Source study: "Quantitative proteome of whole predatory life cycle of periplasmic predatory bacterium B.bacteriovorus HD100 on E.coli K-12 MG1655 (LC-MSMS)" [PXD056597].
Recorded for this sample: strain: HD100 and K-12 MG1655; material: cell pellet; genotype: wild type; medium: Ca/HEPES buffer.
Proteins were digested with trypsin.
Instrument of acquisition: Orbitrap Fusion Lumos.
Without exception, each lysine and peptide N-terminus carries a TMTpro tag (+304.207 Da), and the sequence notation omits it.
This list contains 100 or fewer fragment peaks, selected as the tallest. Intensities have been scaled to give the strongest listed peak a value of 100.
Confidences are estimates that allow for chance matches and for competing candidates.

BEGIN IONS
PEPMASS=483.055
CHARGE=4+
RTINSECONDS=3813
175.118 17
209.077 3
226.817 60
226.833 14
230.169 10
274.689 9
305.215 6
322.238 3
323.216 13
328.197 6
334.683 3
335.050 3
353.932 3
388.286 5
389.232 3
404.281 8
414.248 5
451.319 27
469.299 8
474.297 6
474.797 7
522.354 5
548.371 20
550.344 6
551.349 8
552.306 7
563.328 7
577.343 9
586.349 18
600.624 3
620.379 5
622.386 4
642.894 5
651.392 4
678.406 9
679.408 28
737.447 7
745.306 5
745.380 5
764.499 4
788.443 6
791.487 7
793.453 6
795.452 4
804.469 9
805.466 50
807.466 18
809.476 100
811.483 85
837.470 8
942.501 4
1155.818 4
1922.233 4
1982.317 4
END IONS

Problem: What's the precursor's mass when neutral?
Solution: Evaluating 4 × (m/z − 1.00728) gives 1928.191 Da.

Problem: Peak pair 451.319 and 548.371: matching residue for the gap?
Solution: The match is proline (P): gap 97.052, residue mass 97.053.

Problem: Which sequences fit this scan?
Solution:
1. KAEFSLPPK, probability 0.99

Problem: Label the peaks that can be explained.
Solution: 274.689 = y2^2+, 305.215 = whole tag, 323.216 = y3^2+, 451.319 = y1, 469.299 = b3^2+, 548.371 = y2, 577.343 = b5-18^2+, 586.349 = b5^2+, 642.894 = b6^2+

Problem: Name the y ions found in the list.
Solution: y1, y2 and y3.

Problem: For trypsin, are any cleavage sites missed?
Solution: Yes, 1: after K1.